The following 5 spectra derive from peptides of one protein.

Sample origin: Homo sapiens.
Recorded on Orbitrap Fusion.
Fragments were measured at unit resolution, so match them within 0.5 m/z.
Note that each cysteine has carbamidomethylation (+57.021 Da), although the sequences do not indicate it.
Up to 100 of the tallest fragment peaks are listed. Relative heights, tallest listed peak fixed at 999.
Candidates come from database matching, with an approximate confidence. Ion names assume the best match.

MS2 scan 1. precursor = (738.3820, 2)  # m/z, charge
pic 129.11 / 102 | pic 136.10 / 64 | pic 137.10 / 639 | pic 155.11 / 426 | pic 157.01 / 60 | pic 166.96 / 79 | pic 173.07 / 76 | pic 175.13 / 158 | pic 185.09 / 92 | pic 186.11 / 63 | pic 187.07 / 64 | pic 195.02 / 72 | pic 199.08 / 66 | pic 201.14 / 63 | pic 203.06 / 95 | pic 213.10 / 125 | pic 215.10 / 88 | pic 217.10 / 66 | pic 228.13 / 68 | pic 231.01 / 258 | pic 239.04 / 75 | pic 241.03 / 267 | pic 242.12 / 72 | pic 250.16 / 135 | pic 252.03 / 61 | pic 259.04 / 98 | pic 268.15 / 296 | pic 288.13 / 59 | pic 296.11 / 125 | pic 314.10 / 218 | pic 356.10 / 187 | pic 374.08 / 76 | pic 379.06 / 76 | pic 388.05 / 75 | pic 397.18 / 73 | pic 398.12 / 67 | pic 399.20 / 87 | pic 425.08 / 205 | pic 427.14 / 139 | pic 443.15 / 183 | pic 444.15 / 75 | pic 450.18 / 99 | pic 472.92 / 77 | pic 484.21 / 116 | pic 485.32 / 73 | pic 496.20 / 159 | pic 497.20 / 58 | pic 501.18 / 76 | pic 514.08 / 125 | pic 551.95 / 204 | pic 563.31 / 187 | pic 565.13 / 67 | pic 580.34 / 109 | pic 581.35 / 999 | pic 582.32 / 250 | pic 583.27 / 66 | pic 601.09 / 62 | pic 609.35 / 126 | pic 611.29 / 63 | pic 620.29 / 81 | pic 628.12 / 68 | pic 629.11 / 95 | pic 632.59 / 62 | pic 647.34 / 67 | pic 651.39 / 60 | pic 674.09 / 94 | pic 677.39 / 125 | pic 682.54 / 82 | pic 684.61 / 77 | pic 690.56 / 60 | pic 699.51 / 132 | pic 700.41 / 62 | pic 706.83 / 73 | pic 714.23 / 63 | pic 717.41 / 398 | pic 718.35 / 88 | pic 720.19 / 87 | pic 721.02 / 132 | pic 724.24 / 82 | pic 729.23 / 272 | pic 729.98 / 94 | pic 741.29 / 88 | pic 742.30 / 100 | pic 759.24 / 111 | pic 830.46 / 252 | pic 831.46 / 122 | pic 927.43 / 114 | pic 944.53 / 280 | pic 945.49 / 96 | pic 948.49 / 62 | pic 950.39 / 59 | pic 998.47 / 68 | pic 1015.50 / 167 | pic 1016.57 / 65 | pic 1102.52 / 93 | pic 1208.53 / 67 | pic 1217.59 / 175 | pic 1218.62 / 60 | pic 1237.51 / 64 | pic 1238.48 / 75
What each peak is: 155.11 = y1 | 268.15 = y2 | 397.18 = y3 | 484.21 = y4 | 581.35 = y5 | 717.41 = y6 | 830.46 = y7 | 944.53 = y8 | 472.92 = y8(2+) | 1015.50 = y9 | 1102.52 = y10 | 551.95 = y10(2+) | 1217.59 = y11 | 609.35 = y11(2+) | 674.09 = y12(2+) | 259.04 = b2 | 374.08 = b3 | 759.24 = b7 | 1208.53 = b11 | 137.10 = y1-18 | 250.16 = y2-18 | 563.31 = y5-18 | 998.47 = y9-17 | 241.03 = b2-18 | 356.10 = b3-18 | 443.15 = b4-18 | 514.08 = b5-18 | 628.12 = b6-18 | 629.11 = b6-17 | 741.29 = b7-18 | 742.30 = b7-17 | 231.01 = a2 | 729.23 = precursor-18(2+) | 444.15 = b4-18+i | 582.32 = y5+i | 718.35 = y6+i | 831.46 = y7+i | 945.49 = y8+i | 1016.57 = y9+i | 1218.62 = y11+i
Matches:
- EEDSANLK[Label:13C(6)15N(2)]PSELK[Label:13C(6)15N(2)] - 99%

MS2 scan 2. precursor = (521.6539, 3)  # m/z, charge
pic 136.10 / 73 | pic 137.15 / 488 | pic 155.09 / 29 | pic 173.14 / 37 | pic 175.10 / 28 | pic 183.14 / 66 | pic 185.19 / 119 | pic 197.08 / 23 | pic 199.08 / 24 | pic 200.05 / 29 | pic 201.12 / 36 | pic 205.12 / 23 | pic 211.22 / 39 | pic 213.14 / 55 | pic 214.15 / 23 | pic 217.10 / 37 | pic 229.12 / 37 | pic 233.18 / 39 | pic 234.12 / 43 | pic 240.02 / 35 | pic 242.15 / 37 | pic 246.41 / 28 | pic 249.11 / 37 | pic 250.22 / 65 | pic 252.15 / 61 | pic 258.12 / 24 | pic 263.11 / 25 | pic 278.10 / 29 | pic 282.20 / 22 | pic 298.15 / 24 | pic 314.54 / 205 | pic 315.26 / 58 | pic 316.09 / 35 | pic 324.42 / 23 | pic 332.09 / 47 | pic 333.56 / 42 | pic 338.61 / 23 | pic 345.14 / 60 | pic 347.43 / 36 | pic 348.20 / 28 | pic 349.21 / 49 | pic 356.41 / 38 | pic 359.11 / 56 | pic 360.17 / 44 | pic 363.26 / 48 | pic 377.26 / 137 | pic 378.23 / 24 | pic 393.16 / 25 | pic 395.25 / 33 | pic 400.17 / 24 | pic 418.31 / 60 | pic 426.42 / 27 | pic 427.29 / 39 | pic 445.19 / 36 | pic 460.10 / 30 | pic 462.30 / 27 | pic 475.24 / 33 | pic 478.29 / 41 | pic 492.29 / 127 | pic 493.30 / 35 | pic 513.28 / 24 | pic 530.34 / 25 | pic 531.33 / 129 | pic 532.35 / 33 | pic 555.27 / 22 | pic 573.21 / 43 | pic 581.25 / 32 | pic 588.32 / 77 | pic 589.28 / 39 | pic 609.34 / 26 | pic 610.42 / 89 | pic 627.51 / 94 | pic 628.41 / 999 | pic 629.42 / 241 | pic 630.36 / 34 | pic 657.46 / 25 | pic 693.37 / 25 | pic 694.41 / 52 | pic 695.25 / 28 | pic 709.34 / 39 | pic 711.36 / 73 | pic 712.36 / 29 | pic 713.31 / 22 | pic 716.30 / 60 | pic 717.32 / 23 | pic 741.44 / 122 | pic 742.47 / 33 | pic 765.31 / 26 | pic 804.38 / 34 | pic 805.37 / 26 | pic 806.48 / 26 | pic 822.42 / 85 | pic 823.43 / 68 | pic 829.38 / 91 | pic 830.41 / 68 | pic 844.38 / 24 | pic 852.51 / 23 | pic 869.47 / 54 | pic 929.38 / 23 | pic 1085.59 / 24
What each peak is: 155.09 = y1 | 252.15 = y2 | 418.31 = y3 | 531.33 = y4 | 628.41 = y5 | 314.54 = y5(2+) | 741.44 = y6 | 869.47 = y7 | 1085.59 = y9 | 250.22 = b2 | 363.26 = b3 | 478.29 = b4 | 694.41 = b6 | 822.42 = b7 | 137.15 = y1-18 | 610.42 = y5-18 | 233.18 = b2-17 | 532.35 = y4+i | 629.42 = y5+i | 695.25 = b6+i | 742.47 = y6+i
Matches:
- LK[Label:13C(6)15N(2)]LDSEQLPLR[Label:13C(6)15N(4)]PK[Label:13C(6)15N(2)] - 99%

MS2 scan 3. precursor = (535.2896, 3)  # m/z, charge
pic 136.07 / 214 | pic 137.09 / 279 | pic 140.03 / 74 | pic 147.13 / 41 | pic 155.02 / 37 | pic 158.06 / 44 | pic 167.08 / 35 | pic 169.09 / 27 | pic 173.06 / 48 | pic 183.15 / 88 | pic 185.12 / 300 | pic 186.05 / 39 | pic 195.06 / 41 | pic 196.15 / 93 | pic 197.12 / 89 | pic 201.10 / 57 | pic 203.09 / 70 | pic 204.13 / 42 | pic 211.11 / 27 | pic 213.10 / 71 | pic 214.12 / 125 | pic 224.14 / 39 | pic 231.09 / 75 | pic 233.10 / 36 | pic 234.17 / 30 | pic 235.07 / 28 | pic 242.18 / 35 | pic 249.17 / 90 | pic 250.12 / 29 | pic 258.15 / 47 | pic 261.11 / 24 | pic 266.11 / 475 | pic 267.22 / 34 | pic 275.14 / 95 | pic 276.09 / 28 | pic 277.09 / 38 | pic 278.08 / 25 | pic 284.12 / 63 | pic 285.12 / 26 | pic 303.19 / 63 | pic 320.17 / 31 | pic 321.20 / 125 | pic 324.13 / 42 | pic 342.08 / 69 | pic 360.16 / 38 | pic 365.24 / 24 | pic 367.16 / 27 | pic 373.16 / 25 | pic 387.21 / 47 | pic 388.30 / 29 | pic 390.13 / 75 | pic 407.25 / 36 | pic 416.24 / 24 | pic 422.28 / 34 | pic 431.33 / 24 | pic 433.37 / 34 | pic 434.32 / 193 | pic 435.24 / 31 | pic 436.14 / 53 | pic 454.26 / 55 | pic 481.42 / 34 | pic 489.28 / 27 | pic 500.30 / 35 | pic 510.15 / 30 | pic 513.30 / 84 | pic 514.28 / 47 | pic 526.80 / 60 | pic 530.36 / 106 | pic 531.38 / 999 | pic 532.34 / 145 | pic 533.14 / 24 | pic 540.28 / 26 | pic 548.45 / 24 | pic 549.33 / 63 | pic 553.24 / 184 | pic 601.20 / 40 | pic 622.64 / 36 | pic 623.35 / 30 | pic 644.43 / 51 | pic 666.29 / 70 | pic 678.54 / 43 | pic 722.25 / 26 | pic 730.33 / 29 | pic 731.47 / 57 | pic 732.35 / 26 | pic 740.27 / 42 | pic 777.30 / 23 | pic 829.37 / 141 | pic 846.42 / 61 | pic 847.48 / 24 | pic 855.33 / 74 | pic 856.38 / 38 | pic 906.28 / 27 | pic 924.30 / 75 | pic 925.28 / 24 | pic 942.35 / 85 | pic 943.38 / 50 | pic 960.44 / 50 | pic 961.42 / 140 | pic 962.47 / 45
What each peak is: 185.12 = y1 | 321.20 = y2 | 434.32 = y3 | 531.38 = y4 | 266.11 = y4(2+) | 644.43 = y5 | 731.47 = y6 | 846.42 = y7 | 961.42 = y8 | 549.33 = y9(2+) | 231.09 = b2 | 360.16 = b3 | 960.44 = b8 | 513.30 = y4-18 | 213.10 = b2-18 | 342.08 = b3-18 | 942.35 = b8-18 | 203.09 = a2 | 435.24 = y3+i | 532.34 = y4+i | 732.35 = y6+i | 847.48 = y7+i | 962.47 = y8+i
Matches:
- ETEFK[Label:13C(6)15N(2)]DDSLPIK[Label:13C(6)15N(2)]R[Label:13C(6)15N(4)] - 99%

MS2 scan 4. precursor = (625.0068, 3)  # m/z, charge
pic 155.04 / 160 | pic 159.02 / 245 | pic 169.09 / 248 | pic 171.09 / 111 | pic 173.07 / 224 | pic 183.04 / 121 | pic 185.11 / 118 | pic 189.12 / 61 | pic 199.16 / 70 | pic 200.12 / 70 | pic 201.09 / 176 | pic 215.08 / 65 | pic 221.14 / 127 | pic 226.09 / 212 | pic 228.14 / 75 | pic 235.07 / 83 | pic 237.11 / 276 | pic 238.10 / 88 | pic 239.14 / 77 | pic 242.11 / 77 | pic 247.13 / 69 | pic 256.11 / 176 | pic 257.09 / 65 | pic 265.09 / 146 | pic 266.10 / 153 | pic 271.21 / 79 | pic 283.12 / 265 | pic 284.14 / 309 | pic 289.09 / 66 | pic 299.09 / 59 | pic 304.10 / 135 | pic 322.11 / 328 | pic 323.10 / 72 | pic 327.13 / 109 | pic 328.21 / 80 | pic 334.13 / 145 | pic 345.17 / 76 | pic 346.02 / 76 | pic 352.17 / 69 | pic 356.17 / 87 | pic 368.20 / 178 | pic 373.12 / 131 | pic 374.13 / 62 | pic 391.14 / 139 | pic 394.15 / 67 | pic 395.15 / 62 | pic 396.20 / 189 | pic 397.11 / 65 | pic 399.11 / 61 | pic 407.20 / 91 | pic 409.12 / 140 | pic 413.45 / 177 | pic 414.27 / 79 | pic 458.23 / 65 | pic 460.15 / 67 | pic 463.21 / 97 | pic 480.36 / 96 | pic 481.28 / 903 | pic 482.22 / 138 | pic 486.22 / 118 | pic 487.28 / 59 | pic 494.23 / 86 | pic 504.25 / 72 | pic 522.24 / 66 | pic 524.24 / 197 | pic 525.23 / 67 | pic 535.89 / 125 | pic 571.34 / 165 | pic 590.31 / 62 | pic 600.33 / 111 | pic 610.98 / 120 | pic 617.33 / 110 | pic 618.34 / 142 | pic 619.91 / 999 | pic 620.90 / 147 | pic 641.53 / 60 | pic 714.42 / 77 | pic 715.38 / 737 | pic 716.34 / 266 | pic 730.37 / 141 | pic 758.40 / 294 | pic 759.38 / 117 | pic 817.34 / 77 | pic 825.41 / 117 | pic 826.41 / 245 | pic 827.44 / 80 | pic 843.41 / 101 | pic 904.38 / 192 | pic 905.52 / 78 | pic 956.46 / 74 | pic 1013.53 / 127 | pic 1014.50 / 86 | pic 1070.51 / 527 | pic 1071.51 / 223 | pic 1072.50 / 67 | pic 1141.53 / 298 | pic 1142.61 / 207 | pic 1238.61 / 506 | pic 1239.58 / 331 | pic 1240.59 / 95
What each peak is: 155.04 = y1 | 256.11 = y2 | 481.28 = y4 | 618.34 = y5 | 715.38 = y6 | 843.41 = y7 | 956.46 = y8 | 1013.53 = y9 | 1070.51 = y10 | 535.89 = y10(2+) | 1141.53 = y11 | 571.34 = y11(2+) | 1238.61 = y12 | 619.91 = y12(2+) | 201.09 = b2 | 522.24 = b5 | 463.21 = y4-18 | 600.33 = y5-18 | 825.41 = y7-18 | 826.41 = y7-17 | 183.04 = b2-18 | 284.14 = b3-18 | 504.25 = b5-18 | 617.33 = b6-18 | 714.42 = b7-18 | 173.07 = a2 | 494.23 = a5 | 482.22 = y4+i | 716.34 = y6+i | 827.44 = y7-17+i | 1014.50 = y9+i | 1071.51 = y10+i | 1142.61 = y11+i | 1239.58 = y12+i
Matches:
- ISTYGLPAGGIQPHPQTK[Label:13C(6)15N(2)] - 99%

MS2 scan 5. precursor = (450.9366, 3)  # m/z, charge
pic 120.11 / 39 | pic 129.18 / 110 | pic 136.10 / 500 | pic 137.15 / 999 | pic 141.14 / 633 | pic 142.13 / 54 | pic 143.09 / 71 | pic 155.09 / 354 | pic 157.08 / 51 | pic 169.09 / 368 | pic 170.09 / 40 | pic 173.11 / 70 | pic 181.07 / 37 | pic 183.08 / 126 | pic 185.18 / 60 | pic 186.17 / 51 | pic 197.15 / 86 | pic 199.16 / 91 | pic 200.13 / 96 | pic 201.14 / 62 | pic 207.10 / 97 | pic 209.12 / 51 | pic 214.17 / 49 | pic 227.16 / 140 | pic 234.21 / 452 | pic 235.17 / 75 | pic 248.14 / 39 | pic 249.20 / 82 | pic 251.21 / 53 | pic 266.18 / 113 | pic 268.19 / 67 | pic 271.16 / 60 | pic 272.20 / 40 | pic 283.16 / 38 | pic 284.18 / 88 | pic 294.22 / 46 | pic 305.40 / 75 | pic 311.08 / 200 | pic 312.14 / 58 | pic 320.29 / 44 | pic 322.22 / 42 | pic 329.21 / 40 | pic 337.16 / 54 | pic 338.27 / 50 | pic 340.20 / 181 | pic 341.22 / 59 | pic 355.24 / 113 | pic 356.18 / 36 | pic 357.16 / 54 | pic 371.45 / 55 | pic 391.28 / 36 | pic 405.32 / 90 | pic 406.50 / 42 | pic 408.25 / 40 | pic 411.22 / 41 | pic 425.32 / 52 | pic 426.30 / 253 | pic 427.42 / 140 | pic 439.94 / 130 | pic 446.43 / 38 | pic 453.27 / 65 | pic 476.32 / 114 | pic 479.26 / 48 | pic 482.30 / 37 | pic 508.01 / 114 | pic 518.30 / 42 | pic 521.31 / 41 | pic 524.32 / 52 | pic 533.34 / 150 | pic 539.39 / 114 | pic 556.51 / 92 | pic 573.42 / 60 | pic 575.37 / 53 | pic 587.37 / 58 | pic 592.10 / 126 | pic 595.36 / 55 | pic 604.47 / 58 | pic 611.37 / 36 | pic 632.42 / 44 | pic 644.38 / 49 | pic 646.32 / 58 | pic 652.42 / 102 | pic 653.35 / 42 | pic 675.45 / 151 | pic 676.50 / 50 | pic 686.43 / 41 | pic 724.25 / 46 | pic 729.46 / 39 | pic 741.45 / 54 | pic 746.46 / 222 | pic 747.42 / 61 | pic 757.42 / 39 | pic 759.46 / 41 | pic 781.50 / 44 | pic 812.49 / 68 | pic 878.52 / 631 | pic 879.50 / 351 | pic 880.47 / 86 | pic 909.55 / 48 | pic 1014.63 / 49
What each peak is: 155.09 = y1 | 284.18 = y2 | 355.24 = y3 | 426.30 = y4 | 539.39 = y5 | 652.42 = y6 | 781.50 = y7 | 391.28 = y7(2+) | 878.52 = y8 | 439.94 = y8(2+) | 1014.63 = y9 | 508.01 = y9(2+) | 556.51 = y10(2+) | 592.10 = y11(2+) | 169.09 = b2 | 337.16 = b4 | 812.49 = b8 | 137.15 = y1-18 | 266.18 = y2-18 | 408.25 = y4-18 | 521.31 = y5-18 | 141.14 = a2 | 356.18 = y3+i | 653.35 = y6+i | 879.50 = y8+i
Matches:
- APAPK[Label:13C(6)15N(2)]PELIAAEK[Label:13C(6)15N(2)] - 99%

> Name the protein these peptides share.
CD2-associated protein (CD2AP, Q9Y5K6).

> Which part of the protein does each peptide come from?
ETEFKDDSLPIKR (60-72), ISTYGLPAGGIQPHPQTK (85-102), APAPKPELIAAEK (347-359), LKLDSEQLPLRPK (445-457), EEDSANLKPSELK (524-536).

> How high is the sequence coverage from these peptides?
The coverage comes to 70 of 639 residues, or 11%.